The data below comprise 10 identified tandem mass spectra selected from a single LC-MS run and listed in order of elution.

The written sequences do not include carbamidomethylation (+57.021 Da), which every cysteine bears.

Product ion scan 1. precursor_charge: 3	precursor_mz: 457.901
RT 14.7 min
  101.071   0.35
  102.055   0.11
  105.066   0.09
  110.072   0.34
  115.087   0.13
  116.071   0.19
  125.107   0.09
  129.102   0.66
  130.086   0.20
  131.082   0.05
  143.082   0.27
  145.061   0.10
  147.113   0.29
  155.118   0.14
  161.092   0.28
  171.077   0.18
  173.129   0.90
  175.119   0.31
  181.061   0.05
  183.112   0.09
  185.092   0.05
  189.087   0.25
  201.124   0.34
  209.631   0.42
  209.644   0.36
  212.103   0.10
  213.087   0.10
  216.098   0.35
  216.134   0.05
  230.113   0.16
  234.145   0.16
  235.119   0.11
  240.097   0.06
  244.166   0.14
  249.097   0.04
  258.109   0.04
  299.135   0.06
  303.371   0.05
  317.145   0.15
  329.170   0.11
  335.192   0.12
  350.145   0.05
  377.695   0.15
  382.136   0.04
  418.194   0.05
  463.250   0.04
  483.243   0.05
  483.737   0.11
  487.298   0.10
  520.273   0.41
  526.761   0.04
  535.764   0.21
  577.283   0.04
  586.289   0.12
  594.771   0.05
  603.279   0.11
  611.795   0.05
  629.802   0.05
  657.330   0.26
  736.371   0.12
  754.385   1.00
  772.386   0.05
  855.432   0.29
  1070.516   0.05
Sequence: LSTSQTPHGQTSK (high, 99%)
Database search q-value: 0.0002
Peak identities: Imm-Q 101.071, Imm-H 110.072, y1-H2O+ 129.102, y1-NH3+ 130.086, y1+ 147.113, ST-CO internal 161.092, ST-H2O internal 171.077, a2+ 173.129, b2-H2O+ 183.112, ST internal 189.087, b2+ 201.124, QT-H2O internal 212.103, SQ internal 216.098, y2-H2O+ 216.134, QT internal 230.113, y2+ 234.145, PH internal 235.119, TSQ-H2O internal 299.135, TSQ internal 317.145, y6++ 329.170, y3+ 335.192, y7++ 377.695, TSQT internal 418.194, y4+ 463.250, y9-H2O++ 483.243, y9-NH3++ 483.737, y5+ 520.273, y10-H2O++ 526.761, y10++ 535.764, y11-H2O++ 577.283, y11++ 586.289, y12++ 629.802, y6+ 657.330, y7-H2O+ 736.371, y7+ 754.385, y8+ 855.432, y10+ 1070.516

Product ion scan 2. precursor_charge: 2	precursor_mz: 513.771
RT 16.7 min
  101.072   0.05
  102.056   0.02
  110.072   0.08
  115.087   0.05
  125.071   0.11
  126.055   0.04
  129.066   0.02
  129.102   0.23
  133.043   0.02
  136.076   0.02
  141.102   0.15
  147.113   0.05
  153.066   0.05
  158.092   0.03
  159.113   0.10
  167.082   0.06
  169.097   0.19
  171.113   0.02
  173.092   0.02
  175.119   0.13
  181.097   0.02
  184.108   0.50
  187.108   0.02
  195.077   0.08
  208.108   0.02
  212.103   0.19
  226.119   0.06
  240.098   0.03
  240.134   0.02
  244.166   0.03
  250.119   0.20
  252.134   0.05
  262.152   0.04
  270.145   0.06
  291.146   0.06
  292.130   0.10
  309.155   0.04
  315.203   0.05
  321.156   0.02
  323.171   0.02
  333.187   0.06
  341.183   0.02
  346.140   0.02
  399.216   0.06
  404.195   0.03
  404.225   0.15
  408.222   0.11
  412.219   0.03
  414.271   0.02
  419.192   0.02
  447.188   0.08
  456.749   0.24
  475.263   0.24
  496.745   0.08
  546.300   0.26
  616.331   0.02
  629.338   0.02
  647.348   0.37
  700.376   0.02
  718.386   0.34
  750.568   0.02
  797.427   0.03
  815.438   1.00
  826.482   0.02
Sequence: NPPATAAAASR (high, 99%)
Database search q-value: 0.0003
Peak identities: PA-CO internal 141.102, y1-NH3+ 158.092, PA internal 169.097, AT internal 173.092, y1+ 175.119, a2+ 184.108, b2-NH3+ 195.077, b2+ 212.103, PAT-H2O internal 252.134, y2+ 262.152, PAT internal 270.145, b3-H2O+ 291.146, b3-NH3+ 292.130, b3+ 309.155, y3+ 333.187, PATA internal 341.183, y9-H2O++ 399.216, y4+ 404.225, y9++ 408.222, PATAA internal 412.219, y10++ 456.749, y5+ 475.263, y6+ 546.300, y7-H2O+ 629.338, y7+ 647.348, y8-H2O+ 700.376, y8+ 718.386, y9-H2O+ 797.427, y9+ 815.438

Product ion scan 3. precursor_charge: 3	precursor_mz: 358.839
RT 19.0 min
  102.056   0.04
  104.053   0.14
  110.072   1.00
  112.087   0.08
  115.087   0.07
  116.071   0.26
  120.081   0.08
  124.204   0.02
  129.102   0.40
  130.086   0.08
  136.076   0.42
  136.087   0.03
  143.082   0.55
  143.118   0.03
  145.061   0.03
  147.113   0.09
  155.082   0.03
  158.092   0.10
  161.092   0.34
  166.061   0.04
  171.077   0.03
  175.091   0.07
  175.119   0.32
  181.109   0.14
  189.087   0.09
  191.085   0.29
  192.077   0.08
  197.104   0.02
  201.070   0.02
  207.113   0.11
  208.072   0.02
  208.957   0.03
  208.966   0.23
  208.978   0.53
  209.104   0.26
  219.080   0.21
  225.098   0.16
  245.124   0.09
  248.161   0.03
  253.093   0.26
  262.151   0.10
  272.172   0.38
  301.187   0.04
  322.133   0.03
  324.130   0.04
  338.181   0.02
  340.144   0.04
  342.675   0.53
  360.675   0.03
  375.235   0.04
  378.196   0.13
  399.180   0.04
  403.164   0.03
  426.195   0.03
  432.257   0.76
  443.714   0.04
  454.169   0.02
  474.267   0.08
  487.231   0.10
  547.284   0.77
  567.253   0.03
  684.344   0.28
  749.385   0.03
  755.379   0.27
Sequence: TSMAHDGLSR (high, 99%)
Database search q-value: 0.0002
Peak identities: Imm-M 104.053, Imm-H 110.072, Imm-R-NH3 112.087, y1-NH3+ 158.092, a2+ 161.092, b2-H2O+ 171.077, y1+ 175.119, AH-CO internal 181.109, b2+ 189.087, SM-CO internal 191.085, SM-H2O internal 201.070, AH internal 209.104, SM internal 219.080, HD-CO internal 225.098, y2-NH3+ 245.124, HD internal 253.093, y2+ 262.151, AHD internal 324.130, MAH internal 340.144, y6++ 342.675, y3+ 375.235, y7++ 378.196, y4+ 432.257, y8++ 443.714, y9++ 487.231, y5+ 547.284, y6+ 684.344, y7+ 755.379

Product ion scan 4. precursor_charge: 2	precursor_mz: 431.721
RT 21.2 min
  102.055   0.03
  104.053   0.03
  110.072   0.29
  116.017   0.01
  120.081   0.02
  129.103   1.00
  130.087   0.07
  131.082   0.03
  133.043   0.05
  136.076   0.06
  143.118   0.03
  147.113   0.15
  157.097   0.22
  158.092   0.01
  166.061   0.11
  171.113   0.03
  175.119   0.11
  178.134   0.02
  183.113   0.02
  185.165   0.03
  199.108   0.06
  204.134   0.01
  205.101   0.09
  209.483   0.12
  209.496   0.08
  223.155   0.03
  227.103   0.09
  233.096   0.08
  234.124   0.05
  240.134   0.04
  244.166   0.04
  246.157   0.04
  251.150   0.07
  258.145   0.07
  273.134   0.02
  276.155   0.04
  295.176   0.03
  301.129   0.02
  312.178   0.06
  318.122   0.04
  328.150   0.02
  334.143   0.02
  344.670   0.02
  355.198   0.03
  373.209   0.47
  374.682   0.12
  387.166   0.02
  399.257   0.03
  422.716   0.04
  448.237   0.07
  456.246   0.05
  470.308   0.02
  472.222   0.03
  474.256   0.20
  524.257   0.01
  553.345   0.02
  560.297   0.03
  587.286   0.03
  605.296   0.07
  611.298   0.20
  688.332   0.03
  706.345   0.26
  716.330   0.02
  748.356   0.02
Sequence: GVTMTPEK (high, 99%)
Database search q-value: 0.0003
Peak identities: Imm-E 102.055, Imm-M 104.053, a2+ 129.103, y1-NH3+ 130.087, y1+ 147.113, b2+ 157.097, TP-CO internal 171.113, TP internal 199.108, TM-CO internal 205.101, PE internal 227.103, TM internal 233.096, b3-H2O+ 240.134, b3+ 258.145, y2+ 276.155, TPE internal 328.150, TMT internal 334.143, y6-H2O++ 344.670, y3-H2O+ 355.198, y3+ 373.209, precursor-H2O++ 422.716, y4-H2O+ 456.246, b5-H2O+ 472.222, y4+ 474.256, b6+ 587.286, y5+ 605.296, y6-H2O+ 688.332, y6+ 706.345, b7+ 716.330

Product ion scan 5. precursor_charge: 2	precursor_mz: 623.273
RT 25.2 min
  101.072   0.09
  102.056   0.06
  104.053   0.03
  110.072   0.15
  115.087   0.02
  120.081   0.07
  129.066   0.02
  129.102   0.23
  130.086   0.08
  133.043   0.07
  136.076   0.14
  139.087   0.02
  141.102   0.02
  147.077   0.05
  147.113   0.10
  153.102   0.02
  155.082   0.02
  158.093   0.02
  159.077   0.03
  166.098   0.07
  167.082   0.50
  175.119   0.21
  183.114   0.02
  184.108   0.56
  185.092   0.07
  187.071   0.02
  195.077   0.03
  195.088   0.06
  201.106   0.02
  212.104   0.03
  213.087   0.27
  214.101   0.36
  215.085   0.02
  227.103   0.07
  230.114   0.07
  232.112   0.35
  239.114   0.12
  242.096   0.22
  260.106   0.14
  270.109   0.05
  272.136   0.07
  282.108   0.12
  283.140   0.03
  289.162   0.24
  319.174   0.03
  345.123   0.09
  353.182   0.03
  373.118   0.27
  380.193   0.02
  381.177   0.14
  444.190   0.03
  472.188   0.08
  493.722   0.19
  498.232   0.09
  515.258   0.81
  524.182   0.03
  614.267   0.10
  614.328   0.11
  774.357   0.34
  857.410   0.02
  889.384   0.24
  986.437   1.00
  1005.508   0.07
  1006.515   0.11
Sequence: QMPDCVPENR (high, 99%)
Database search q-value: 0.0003
Peak identities: a1+ 101.072, Imm-E 102.056, Imm-M 104.053, Imm-C(cam) 133.043, y1-NH3+ 158.093, y1+ 175.119, PD-CO internal 185.092, PD internal 213.087, PE internal 227.103, a2+ 232.112, b2-H2O+ 242.096, b2+ 260.106, y2-NH3+ 272.136, y2+ 289.162, PDC internal 373.118, a4+ 444.190, b4+ 472.188, y8++ 493.722, y4-NH3+ 498.232, y4+ 515.258, precursor-H2O++ 614.267, y5+ 614.328, y6+ 774.357, y7+ 889.384, y8+ 986.437

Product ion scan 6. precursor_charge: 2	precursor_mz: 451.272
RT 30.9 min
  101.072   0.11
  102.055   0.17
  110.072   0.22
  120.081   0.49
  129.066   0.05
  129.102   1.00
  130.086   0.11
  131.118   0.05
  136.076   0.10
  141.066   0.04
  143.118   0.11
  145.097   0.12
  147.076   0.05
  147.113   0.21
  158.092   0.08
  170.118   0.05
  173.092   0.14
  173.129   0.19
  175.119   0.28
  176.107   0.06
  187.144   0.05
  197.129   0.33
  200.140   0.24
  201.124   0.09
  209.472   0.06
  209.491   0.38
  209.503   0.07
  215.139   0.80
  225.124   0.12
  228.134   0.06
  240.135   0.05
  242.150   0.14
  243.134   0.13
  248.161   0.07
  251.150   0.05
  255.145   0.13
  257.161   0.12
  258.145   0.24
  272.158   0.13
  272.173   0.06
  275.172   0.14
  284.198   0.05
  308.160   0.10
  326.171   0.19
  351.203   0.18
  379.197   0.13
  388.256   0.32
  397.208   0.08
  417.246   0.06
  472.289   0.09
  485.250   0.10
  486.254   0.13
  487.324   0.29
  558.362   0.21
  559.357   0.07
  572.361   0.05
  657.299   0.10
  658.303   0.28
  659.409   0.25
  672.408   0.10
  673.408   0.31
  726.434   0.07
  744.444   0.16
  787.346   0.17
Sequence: ELTAVLQK (high, 99%)
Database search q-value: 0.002
Peak identities: Imm-Q 101.072, a1+ 102.055, y1-H2O+ 129.102, y1-NH3+ 130.086, y1+ 147.113, a2+ 215.139, b2-H2O+ 225.124, b2+ 243.134, y2-H2O+ 257.161, y2-NH3+ 258.145, TAV internal 272.158, y2+ 275.172, AVL internal 284.198, b3-H2O+ 326.171, y3+ 388.256, b4-H2O+ 397.208, y4+ 487.324, y5+ 558.362, y6+ 659.409

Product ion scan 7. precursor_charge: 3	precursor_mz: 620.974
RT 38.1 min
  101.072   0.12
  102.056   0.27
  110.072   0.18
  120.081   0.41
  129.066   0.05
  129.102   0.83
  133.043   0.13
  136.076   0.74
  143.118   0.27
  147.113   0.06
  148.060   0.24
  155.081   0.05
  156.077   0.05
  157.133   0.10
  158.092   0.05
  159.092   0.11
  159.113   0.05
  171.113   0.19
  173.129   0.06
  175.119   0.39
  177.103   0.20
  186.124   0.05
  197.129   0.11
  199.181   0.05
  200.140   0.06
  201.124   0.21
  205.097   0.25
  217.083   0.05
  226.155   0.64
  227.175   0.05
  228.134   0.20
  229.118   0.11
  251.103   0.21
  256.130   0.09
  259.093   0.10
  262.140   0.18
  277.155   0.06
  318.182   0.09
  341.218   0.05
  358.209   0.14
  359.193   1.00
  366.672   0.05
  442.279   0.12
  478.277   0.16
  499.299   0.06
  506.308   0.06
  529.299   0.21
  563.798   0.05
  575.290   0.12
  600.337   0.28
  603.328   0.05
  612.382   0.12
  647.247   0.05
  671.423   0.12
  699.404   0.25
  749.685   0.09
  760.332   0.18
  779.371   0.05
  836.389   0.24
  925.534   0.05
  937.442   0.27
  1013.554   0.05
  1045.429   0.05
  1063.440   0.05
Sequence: GKDECGIESSVVAGLPKD (high, 99%)
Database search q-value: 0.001
Peak identities: Imm-E 102.056, Imm-C(cam) 133.043, b2+ 186.124, VAG internal 228.134, y2+ 262.140, VAGL internal 341.218, y3+ 359.193, y5+ 529.299, y6+ 600.337, b6+ 647.247, y7+ 699.404, b7+ 760.332, b10-H2O+ 1045.429, b10+ 1063.440
Likely interfering peptide: GFVTGGEDGFVR (2+), giving y1+ 175.119, b2+ 205.097, y4+ 478.277, y7+ 779.371, y8+ 836.389, y9+ 937.442

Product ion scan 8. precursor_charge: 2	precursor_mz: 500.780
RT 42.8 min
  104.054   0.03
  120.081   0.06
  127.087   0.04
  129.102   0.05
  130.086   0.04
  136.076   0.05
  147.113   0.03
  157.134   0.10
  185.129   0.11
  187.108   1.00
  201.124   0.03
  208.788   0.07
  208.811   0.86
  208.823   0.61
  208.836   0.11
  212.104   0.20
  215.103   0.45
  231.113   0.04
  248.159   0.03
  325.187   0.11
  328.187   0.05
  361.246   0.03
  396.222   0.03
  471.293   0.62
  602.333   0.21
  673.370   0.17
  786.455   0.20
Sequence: DVLAMPNLK (high, 99%)
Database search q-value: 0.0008
Peak identities: Imm-M 104.054, y1-H2O+ 129.102, y1-NH3+ 130.086, y1+ 147.113, LA-CO internal 157.134, LA internal 185.129, a2+ 187.108, PN internal 212.104, b2+ 215.103, PNL internal 325.187, b3+ 328.187, y4+ 471.293, y5+ 602.333, y6+ 673.370, y7+ 786.455

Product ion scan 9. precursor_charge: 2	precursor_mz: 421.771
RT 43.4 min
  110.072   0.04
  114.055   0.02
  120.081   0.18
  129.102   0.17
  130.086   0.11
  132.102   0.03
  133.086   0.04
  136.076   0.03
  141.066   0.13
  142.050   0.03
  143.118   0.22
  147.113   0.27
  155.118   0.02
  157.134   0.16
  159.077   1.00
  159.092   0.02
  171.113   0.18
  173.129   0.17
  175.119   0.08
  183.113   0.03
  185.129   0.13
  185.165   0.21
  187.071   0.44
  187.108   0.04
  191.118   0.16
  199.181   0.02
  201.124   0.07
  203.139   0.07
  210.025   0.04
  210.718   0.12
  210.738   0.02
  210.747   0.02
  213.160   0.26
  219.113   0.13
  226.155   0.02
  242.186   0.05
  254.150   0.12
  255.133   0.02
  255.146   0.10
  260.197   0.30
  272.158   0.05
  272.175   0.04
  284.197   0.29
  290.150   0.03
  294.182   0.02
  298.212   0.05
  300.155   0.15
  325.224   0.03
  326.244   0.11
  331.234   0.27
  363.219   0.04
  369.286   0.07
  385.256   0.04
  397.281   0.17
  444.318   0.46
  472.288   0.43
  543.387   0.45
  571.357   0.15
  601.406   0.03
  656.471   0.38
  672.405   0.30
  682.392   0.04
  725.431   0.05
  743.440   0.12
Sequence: DALVLALK (high, 99%)
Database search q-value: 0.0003
Peak identities: y1-H2O+ 129.102, y1-NH3+ 130.086, y1+ 147.113, AL-CO internal 157.134, a2+ 159.077, AL internal 185.129, LV-CO internal 185.165, b2+ 187.071, LV internal 213.160, y2-H2O+ 242.186, y2+ 260.197, a3+ 272.158, ALV internal 284.197, LAL internal 298.212, b3+ 300.155, LVL internal 326.244, y3+ 331.234, ALVL internal 397.281, y4+ 444.318, y5+ 543.387, y6+ 656.471

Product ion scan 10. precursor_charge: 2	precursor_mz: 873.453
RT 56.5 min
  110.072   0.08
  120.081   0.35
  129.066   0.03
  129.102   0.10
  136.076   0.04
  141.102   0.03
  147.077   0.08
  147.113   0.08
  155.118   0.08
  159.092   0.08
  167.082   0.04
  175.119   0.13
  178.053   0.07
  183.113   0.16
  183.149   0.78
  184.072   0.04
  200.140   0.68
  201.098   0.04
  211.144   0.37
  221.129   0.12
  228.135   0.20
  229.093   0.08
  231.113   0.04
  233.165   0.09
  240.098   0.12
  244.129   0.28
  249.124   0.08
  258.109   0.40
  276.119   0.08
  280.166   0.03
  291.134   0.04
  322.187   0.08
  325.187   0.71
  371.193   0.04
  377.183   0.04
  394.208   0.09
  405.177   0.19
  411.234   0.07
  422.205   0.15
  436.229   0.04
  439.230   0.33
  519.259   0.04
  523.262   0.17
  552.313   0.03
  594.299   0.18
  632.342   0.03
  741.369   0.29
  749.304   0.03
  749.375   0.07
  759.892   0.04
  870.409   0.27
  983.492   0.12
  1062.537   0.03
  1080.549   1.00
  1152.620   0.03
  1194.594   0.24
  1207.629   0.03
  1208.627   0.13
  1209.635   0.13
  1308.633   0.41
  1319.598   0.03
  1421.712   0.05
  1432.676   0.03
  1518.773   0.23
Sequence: NLPINNPIEFASNFR (high, 99%)
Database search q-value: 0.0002
Peak identities: Imm-F 120.081, y1+ 175.119, LP-CO internal 183.149, a2+ 200.140, NN-CO internal 201.098, LP internal 211.144, b2+ 228.135, NN internal 229.093, y2+ 322.187, b3+ 325.187, y3+ 436.229, PINN internal 439.230, y4+ 523.262, b5+ 552.313, y5+ 594.299, y6+ 741.369, y13++ 759.892, y7+ 870.409, y8+ 983.492, y9-H2O+ 1062.537, y9+ 1080.549, b10+ 1152.620, y10+ 1194.594, y11+ 1308.633, y12+ 1421.712, y13+ 1518.773

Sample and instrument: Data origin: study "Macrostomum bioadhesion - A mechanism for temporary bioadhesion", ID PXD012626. Organism(s): Macrostomum lignano. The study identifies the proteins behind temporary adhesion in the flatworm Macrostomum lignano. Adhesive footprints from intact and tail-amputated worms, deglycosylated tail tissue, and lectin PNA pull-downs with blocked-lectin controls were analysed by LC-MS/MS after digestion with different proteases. Sample details: strain: DV1; material: tail tissue; extract: deglycosylated. The enzyme used for digestion was trypsin. Instrument: Q Exactive (fragmentation by HCD).